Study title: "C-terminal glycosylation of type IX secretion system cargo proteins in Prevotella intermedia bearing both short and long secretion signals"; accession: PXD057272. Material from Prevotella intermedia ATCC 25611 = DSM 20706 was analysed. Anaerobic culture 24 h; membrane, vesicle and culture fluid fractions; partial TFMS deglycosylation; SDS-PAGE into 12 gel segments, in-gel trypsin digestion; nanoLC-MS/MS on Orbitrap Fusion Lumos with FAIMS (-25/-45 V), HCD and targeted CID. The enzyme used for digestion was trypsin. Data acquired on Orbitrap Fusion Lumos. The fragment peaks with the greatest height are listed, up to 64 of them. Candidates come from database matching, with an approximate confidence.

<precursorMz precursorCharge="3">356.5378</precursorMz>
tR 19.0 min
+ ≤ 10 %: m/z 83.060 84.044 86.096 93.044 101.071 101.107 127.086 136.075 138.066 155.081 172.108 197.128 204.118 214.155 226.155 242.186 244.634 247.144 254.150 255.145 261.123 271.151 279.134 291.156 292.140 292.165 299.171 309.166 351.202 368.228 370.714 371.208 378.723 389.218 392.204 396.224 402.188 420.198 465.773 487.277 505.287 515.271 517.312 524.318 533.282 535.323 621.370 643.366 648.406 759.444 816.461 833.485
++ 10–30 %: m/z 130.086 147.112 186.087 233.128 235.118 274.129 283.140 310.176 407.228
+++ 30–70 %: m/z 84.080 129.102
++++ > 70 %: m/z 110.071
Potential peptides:
- HPGQIKPYK (prob. 99%)
Modifications: none
Formula: C50H78N14O12
Precursor error: -0.7 ppm
Intensity explained: 92%
Protein: Elongation factor Tu (tuf, A0A2G9IHV0)
Residues: 296-304
Termini: one end was not made by the enzyme
Fragment matches:
Q-NH3 immonium	84.044
K-NH3 immonium	84.080
L/I immonium	86.096
Q immonium	101.071
K immonium	101.107
H immonium	110.071
PG-CO internal	127.086
y1-H2O	129.102
y1-NH3	130.086
Y immonium	136.075
y1	147.112
PG internal	155.081
GQ internal	186.087
y3(2+)	204.118
KP internal	226.155
PY-CO internal	233.128
b2	235.118
IK internal	242.186
PY internal	261.123
b3-H2O	274.129
PGQ internal	283.140
b3	292.140
y2-H2O	292.165
GQI internal	299.171
y2	310.176
b7-H2O(2+)	370.714
b7-NH3(2+)	371.208
y3-H2O	389.218
a4	392.204
PGQI internal	396.224
b4-H2O	402.188
y3	407.228
b4	420.198
y8(2+)	465.773
a5	505.287
b5-H2O	515.271
y4-H2O	517.312
PGQIK internal	524.318
b5	533.282
y4	535.323
PGQIKP internal	621.370
b6-H2O	643.366
y5	648.406
y6-NH3	759.444
y7-NH3	816.461
y7	833.485